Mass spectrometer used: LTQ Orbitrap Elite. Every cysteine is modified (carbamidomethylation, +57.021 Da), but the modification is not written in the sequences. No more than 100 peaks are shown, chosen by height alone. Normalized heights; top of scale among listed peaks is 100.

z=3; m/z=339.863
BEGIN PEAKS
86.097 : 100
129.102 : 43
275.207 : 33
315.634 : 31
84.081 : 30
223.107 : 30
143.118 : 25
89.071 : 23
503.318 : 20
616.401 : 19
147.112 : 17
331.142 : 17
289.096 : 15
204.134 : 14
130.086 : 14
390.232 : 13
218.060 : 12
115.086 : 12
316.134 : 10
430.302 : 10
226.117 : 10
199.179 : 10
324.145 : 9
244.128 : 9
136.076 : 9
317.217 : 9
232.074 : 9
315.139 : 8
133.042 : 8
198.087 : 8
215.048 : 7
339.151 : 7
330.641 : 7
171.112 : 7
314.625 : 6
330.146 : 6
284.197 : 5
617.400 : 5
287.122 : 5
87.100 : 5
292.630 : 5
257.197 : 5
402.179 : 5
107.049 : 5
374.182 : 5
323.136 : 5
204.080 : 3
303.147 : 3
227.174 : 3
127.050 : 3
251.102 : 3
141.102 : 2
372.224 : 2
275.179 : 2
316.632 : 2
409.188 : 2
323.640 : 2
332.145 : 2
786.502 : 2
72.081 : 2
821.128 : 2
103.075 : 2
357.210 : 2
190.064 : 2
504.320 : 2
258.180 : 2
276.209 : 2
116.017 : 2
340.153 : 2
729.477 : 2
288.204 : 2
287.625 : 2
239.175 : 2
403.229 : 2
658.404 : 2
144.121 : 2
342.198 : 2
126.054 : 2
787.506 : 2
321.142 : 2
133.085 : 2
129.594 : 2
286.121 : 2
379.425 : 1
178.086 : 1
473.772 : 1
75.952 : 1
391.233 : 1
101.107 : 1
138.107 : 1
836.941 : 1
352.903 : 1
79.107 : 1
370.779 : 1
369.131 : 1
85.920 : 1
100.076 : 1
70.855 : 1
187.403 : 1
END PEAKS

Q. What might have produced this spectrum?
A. ACGLLLDKK, 99%

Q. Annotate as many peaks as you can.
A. 84.081 imm K-NH3; 86.097 imm L/I; 87.100 imm L/I isotope; 101.107 imm K; 129.102 y1-H2O; 129.594 y2-NH3²⁺; 130.086 y1-NH3; 133.042 imm C(cam); 138.107 y2²⁺; 147.112 y1; 204.080 a2; 232.074 b2; 257.197 y2-H2O; 258.180 y2-NH3; 275.207 y2; 276.209 y2 isotope; 284.197 int(GLL); 289.096 b3; 331.142 int(CGL); 332.145 int(CGL) isotope; 342.198 int(LLD); 357.210 int(LDK); 372.224 y3-H2O; 374.182 a4; 390.232 y3; 391.233 y3 isotope; 402.179 b4; 473.772 y8²⁺; 503.318 y4; 504.320 y4 isotope; 616.401 y5; 617.400 y5 isotope; 729.477 y6; 786.502 y7; 787.506 y7 isotope

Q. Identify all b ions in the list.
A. b2, b3 and b4.

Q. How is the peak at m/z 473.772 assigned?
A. m/z 473.772: y8²⁺, the last 8 residues (CGLLLDKK), charge 2+.

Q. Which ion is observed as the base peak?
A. The m/z 86.097 peak is imm L/I, meaning the immonium ion of leucine or isoleucine.